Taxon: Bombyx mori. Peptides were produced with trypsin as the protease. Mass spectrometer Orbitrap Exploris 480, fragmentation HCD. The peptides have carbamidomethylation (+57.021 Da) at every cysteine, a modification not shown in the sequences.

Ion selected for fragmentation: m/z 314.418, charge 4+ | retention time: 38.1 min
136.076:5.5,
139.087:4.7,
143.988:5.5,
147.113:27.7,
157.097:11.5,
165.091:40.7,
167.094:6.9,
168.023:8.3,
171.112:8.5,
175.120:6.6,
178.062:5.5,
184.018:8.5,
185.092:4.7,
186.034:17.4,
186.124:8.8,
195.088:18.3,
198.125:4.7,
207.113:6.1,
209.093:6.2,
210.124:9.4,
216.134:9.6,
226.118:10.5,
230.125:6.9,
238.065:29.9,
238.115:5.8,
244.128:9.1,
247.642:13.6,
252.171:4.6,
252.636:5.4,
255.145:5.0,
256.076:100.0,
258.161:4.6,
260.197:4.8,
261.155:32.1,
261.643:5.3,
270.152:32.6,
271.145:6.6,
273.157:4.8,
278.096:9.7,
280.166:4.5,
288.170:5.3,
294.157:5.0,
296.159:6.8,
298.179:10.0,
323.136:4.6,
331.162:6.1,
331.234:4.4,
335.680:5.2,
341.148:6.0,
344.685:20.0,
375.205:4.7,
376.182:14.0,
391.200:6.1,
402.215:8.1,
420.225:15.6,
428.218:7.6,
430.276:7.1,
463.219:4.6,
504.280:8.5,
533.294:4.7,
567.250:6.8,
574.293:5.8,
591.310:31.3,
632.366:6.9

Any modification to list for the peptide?
No, nothing to report.

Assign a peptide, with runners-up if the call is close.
{"GKFSFPSKDNK": "99%"}

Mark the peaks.
147.11 y1 | 261.16 y2 | 376.18 y3 | 504.28 y4 | 591.31 y5 | 296.16 y5^2+ | 344.69 y6^2+ | 230.13 y6^3+ | 186.12 b2 | 420.23 b4 | 244.13 y2-NH3 | 335.68 y6-H2O^2+ | 402.22 b4-H2O | 331.16 int(SKD)

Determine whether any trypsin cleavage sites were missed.
After K2 and K8; 2 in total.

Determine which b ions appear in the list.
b2 and b4.